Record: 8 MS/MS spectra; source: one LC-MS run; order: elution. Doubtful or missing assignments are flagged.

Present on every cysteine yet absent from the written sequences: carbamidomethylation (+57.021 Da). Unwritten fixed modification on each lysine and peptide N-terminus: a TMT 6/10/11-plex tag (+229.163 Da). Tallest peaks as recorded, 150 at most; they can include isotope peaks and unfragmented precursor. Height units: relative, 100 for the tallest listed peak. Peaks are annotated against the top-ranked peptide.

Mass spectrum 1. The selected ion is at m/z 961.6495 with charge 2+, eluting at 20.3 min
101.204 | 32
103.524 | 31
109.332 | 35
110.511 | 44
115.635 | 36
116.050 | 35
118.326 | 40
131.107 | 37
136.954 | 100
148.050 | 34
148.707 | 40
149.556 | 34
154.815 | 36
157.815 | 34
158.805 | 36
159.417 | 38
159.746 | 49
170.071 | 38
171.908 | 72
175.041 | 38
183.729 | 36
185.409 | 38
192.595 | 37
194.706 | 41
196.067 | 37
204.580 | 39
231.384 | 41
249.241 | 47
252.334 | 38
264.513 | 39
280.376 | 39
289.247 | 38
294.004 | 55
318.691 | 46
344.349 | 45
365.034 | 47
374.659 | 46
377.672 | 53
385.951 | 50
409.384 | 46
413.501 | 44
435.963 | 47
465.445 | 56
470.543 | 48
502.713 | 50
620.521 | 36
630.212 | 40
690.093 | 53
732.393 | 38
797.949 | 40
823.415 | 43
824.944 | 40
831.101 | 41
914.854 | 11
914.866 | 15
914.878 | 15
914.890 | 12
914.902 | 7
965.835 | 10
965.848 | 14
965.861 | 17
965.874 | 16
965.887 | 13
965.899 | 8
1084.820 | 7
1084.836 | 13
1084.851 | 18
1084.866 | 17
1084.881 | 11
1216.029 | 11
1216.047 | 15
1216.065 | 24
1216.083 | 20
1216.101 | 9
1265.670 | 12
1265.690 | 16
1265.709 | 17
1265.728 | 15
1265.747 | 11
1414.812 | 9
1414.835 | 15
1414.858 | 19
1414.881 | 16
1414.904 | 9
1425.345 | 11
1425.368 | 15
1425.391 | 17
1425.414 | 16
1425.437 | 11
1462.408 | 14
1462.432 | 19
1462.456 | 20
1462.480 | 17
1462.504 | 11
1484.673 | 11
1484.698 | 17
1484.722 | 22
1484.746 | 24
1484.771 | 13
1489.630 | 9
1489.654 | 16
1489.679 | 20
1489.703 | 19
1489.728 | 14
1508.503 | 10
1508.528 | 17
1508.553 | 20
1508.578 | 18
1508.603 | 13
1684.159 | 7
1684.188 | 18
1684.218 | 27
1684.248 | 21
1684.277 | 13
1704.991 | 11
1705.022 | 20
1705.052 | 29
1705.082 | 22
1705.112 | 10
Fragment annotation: nothing assigned
Call: no reliable match

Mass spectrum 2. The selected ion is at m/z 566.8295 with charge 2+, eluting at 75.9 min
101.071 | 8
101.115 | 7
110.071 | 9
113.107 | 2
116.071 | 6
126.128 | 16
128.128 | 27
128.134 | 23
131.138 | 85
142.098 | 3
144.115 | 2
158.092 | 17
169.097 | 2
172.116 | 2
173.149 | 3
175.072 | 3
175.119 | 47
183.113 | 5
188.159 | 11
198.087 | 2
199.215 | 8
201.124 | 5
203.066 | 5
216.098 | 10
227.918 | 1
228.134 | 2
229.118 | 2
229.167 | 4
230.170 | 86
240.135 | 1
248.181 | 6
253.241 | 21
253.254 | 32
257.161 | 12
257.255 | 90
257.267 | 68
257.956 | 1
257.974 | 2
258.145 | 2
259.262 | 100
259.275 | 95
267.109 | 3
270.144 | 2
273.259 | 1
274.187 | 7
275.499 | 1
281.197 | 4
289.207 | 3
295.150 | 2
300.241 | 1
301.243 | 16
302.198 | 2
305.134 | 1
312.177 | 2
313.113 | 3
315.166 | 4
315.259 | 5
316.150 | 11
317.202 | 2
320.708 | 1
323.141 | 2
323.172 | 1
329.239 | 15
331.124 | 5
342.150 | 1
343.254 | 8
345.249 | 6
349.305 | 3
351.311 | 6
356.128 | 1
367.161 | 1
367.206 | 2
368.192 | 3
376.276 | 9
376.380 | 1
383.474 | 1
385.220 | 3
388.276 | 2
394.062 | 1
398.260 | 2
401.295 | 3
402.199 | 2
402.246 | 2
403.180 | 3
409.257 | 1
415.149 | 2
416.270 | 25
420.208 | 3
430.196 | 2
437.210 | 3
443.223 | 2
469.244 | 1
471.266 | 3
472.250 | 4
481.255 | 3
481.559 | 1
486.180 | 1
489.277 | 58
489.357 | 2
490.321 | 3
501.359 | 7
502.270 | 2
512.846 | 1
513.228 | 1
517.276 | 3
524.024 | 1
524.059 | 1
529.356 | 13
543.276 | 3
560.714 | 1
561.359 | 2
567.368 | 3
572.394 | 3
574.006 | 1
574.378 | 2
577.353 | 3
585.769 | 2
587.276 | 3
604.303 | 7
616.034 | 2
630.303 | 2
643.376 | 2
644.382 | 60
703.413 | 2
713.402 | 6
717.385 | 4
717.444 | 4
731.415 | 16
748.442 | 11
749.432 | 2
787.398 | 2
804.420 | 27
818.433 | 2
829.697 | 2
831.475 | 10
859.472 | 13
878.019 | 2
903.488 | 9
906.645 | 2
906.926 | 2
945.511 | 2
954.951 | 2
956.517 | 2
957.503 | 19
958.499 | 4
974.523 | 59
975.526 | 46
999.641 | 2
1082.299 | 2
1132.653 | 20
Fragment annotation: nothing assigned
Call: none found

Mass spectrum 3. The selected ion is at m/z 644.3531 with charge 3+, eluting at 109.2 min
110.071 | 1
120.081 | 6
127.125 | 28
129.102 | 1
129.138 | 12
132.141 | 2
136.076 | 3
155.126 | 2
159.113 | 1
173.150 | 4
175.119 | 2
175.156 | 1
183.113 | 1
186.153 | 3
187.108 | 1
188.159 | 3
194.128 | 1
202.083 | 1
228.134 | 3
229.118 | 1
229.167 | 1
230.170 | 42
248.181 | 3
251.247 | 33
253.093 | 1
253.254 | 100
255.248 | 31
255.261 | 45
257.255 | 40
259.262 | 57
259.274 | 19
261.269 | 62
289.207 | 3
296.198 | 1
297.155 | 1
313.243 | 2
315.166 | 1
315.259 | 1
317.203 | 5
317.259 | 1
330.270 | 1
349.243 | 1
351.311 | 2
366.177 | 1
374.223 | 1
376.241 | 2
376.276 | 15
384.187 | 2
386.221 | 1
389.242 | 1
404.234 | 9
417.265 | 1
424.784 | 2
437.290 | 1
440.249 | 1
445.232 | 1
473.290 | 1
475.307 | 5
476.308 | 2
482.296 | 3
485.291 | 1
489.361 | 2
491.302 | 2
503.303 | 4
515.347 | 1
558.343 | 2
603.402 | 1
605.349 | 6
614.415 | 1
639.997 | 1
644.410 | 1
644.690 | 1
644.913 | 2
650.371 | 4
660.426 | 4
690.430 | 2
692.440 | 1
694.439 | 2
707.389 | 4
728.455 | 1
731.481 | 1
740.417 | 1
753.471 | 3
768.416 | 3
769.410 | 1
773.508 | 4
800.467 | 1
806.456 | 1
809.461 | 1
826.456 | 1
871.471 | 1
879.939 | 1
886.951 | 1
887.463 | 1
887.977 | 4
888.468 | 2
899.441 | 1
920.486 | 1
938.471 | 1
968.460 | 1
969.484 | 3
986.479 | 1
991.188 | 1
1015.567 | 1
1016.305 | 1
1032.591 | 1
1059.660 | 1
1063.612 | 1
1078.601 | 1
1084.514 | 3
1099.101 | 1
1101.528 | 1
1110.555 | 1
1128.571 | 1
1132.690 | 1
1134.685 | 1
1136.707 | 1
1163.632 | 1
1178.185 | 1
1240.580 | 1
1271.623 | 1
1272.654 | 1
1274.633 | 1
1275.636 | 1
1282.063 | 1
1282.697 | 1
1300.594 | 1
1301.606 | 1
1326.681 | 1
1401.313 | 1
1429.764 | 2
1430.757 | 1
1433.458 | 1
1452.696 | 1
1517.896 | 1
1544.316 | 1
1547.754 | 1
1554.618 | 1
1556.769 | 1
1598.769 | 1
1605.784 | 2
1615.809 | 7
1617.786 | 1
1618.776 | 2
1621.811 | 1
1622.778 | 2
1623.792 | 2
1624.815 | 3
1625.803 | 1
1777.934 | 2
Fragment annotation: nothing assigned
Call: no confident match
Some peaks fit a peptide that may have been co-isolated: SSVFGFDDKDK, 3+, precursor 644.70. Ions: 376.28 y1, 404.23 b2, 491.30 y2, 503.30 b3, 650.37 b4, 707.39 b5, 969.48 b7, 1084.51 b8, 1282.70 y7, 1429.76 y8

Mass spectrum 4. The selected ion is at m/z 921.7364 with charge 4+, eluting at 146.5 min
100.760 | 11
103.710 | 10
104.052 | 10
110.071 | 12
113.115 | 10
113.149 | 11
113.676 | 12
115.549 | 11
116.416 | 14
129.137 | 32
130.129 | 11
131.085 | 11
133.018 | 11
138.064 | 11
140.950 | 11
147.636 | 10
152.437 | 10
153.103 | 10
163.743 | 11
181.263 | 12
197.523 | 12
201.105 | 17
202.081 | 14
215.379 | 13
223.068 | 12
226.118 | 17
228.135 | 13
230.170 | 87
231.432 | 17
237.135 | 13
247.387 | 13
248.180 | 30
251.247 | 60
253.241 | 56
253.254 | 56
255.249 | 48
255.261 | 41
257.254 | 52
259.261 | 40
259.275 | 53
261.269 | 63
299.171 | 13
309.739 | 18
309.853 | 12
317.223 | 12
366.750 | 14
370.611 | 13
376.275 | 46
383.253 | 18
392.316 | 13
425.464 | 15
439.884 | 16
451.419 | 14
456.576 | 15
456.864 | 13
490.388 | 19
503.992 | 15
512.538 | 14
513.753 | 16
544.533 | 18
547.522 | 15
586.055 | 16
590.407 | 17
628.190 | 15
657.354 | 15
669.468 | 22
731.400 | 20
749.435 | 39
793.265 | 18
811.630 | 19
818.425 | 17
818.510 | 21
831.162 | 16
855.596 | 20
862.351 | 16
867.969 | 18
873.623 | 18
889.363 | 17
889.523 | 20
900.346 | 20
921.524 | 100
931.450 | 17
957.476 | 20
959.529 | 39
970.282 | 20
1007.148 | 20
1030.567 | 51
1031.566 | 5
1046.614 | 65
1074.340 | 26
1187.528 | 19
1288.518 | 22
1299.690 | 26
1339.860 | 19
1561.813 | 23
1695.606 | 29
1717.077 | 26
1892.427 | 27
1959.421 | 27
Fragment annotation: 376.28 y1, 590.41 y3, 818.51 y5, 1046.61 y7, 1561.81 y14, 959.53 b8, 1030.57 b9, 1299.69 y11-NH3, 104.05 imm M, 230.17 whole tag, 129.14 tag reporter, 130.13 tag reporter, 1031.57 b9 13C
Call: VSQLSTGGAVQAPQGGAQQQMGGGGGVPMLDTIK 60%

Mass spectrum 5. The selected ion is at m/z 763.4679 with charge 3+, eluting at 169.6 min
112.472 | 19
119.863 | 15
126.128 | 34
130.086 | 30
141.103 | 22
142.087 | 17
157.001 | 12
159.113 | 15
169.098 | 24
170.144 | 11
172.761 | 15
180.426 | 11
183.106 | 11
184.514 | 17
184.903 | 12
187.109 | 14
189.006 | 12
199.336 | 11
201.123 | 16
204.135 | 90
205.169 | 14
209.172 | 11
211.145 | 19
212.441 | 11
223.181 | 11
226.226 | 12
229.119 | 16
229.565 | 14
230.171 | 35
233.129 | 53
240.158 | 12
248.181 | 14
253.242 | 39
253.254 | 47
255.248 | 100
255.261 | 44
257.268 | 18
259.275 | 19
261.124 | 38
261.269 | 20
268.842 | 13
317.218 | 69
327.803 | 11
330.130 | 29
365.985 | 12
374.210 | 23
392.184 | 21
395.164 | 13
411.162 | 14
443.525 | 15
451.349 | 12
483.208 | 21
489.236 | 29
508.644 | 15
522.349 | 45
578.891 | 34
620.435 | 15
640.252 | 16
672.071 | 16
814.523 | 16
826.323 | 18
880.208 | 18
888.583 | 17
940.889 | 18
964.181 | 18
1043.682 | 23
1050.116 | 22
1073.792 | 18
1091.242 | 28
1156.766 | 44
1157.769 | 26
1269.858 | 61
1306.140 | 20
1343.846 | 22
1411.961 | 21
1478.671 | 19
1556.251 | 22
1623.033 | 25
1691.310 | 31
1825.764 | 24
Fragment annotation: nothing assigned
Call: unknown

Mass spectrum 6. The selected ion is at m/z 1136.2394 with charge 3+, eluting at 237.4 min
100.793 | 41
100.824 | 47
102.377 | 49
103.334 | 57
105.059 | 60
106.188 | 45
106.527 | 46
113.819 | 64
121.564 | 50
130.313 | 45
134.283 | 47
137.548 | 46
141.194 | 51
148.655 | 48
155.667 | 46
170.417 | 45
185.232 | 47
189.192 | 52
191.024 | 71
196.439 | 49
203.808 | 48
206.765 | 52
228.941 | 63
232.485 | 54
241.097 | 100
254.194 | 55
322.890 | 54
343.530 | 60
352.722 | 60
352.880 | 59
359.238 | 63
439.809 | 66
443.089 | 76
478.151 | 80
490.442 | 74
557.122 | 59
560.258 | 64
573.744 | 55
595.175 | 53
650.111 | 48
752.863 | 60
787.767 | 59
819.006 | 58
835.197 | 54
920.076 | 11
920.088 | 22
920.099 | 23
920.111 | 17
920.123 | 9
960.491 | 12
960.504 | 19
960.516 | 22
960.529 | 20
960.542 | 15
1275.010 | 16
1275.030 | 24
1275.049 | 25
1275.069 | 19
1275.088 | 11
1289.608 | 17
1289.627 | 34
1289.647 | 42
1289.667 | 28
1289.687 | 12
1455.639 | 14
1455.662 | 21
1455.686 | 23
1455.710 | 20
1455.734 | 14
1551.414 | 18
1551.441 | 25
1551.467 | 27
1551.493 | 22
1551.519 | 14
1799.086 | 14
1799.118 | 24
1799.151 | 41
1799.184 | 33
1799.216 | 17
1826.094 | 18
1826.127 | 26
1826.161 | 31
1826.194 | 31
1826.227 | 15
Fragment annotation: nothing assigned
Call: unidentified

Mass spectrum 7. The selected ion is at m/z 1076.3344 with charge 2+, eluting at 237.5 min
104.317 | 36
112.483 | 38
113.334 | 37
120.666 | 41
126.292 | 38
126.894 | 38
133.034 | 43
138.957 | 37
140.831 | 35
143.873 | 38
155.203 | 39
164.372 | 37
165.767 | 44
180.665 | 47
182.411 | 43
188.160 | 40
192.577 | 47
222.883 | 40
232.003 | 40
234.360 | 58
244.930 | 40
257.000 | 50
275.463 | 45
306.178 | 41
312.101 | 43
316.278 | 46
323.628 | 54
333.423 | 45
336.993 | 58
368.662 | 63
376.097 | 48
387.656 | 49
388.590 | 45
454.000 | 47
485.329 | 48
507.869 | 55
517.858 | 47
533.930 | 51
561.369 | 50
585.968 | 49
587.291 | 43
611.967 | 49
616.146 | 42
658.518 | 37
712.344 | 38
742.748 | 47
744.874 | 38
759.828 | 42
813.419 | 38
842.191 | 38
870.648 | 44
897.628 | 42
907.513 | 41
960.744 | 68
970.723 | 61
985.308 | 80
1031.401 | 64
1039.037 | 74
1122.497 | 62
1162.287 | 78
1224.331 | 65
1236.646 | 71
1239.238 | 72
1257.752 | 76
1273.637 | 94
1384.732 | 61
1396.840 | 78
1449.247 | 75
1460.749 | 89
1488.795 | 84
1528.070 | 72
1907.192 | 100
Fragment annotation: nothing assigned
Call: unidentified

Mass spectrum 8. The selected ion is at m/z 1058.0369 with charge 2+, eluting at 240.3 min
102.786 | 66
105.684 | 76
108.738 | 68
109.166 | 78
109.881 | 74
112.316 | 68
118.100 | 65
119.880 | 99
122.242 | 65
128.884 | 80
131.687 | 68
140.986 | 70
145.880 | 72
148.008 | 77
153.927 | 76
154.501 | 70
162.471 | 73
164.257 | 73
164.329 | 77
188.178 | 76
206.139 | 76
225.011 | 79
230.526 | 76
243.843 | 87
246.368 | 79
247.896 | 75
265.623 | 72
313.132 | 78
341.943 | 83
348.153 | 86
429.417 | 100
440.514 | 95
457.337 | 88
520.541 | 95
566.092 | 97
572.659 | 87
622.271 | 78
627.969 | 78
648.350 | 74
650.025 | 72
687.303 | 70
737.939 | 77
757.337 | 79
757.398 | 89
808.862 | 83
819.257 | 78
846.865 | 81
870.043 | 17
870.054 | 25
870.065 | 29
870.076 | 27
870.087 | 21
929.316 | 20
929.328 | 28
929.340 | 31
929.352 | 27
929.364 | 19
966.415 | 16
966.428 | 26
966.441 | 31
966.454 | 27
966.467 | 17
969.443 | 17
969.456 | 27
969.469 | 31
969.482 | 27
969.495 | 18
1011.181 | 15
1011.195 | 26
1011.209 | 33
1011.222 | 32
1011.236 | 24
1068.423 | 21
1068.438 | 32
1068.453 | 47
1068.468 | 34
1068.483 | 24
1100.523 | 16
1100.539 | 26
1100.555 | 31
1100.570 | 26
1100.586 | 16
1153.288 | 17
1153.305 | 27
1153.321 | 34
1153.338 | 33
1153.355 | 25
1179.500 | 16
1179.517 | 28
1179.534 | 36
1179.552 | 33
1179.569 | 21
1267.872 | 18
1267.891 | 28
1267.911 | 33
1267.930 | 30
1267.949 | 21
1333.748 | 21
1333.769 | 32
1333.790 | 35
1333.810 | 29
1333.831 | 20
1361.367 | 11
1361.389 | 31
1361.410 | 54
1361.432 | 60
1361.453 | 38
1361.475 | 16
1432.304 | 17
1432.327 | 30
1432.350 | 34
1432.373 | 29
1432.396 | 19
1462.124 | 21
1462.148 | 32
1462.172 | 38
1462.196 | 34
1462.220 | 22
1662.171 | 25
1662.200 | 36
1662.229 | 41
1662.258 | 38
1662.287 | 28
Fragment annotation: nothing assigned
Call: no peptide assigned

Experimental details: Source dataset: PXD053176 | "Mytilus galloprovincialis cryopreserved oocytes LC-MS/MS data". The sample under study is from Mytilus galloprovincialis. The study tests how two cryoprotectants, dimethyl sulfoxide and ethylene glycol, affect Mediterranean mussel oocytes, either alone with flash freezing or followed by monitored slow freezing, against seawater controls. Oocytes from four females were split into five treatments. The 20 samples were TMT-labelled and pooled, so each run holds a mix of conditions. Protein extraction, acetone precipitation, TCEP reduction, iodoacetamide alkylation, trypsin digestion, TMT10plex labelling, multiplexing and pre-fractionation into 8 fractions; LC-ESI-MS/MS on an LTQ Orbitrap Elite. Experimental condition: material: oocytes; multiplexed conditions: seawater control, DMSO 1.5 M, ethylene glycol 1.5 M, each cryoprotectant with flash freezing or monitored slow freezing; fraction: 6. Protein digestion was performed with trypsin. What were the spectra measured on? LTQ Orbitrap Elite.